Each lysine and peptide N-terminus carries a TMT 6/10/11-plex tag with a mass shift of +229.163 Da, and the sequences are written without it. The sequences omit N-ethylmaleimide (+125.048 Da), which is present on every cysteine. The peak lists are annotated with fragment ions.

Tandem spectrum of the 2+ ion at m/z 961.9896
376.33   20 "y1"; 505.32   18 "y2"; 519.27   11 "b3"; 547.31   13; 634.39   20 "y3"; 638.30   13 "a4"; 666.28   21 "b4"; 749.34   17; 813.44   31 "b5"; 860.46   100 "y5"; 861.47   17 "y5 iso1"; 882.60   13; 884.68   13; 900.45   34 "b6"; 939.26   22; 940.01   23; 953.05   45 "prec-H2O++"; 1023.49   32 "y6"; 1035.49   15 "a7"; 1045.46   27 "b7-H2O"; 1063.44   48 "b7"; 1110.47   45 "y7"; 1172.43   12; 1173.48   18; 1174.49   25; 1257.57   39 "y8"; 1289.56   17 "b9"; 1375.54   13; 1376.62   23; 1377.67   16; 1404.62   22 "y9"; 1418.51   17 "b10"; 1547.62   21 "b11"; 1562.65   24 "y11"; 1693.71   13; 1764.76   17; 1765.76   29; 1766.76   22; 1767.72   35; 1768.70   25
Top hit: MGTFFSYPEEEK, probability 0.99
Molecular formula: C83[13C]8H133N15[15N]2O26S
Precursor mass error: +5.7 ppm
Cleavages seen: 9 of 11
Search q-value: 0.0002
Source protein: SAM and SH3 domain-containing protein 1 (Sash1, P59808)
Taxon: Mus musculus
Stretches of unproven order: G2-T3, P8-E9

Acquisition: Taxon: Mus musculus. Digested with trypsin. Fragment spectra were generated by CID and measured on LTQ Orbitrap Velos. MS2 resolution: low (0.5 m/z tolerance).